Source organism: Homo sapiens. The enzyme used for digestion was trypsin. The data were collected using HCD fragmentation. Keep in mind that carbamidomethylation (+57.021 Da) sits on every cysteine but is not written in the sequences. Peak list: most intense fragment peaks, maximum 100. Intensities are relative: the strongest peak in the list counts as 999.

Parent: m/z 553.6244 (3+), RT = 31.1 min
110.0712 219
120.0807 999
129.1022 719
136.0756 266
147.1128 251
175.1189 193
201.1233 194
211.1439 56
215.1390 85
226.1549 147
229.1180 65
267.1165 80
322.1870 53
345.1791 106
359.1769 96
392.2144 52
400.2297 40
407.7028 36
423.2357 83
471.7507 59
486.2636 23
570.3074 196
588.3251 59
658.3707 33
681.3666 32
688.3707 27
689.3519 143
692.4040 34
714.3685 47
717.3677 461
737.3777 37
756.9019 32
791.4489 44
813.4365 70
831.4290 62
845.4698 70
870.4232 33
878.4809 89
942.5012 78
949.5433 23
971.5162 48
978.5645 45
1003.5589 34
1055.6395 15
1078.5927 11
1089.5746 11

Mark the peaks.
110.0712 -> imm(H); 120.0807 -> imm(F); 175.1189 -> y1; 226.1549 -> int. PK; 322.1870 -> y2; 359.1769 -> b5^2; 407.7028 -> b6^2; 423.2357 -> y3; 471.7507 -> b7^2; 570.3074 -> y4; 717.3677 -> y5; 845.4698 -> y6; 942.5012 -> b7; 1089.5746 -> b8

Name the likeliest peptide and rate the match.
FHREFPKFFTFR (confidence 99%)

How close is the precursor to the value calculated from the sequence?
Against the calculated m/z of 553.6245, the error is -0.2 ppm.